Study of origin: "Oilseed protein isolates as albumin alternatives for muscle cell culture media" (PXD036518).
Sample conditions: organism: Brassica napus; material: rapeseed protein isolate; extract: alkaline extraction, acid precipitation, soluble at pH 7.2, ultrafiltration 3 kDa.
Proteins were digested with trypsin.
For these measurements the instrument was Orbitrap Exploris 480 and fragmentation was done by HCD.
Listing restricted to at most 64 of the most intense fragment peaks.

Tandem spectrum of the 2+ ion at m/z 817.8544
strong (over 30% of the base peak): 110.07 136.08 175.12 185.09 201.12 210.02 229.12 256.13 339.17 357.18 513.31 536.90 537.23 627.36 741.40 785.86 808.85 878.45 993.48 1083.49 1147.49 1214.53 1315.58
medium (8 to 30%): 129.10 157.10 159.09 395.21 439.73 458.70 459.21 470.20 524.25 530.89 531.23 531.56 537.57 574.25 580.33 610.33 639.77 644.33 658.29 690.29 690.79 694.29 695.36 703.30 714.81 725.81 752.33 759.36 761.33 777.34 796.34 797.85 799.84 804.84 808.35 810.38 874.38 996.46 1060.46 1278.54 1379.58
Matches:
- [+42.0106]-AAATMSWDDGKHM[+15.9949]R: firm
Mods: acetylation on the N-terminus and oxidation on M13
Molecular formula: C67H103N21O23S2
Matched intensity: 52%
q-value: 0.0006
Observed mass: 1633.694 Da
Residues whose order the peaks leave open: A1-A2, G10-K11, H12-M13
Peak identities: 175.12 y(1) | 459.21 y(3) | 644.33 y(5) | 759.36 y(6) | 874.38 y(7) | 1060.46 y(8) | 1147.49 y(9) | 574.25 y(9)^2 | 1278.54 y(10) | 639.77 y(10)^2 | 1379.58 y(11) | 690.29 y(11)^2 | 725.81 y(12)^2 | 185.09 b(2) | 256.13 b(3) | 357.18 b(4) | 761.33 b(7) | 395.21 y(3)-CH4SO | 580.33 y(5)-CH4SO | 695.36 y(6)-CH4SO | 810.38 y(7)-CH4SO | 996.46 y(8)-CH4SO | 1083.49 y(9)-CH4SO | 1214.53 y(10)-CH4SO | 1315.58 y(11)-CH4SO | 658.29 y(11)-CH4SO^2 | 752.33 y(13)-H2O^2 | 339.17 b(4)-H2O | 470.20 b(5)-H2O | 157.10 a(2) | 785.86 parent-CH4SO^2 | 808.85 parent-H2O^2 | 110.07 Imm-H | 159.09 Imm-W | 690.79 y(11)^2 M+1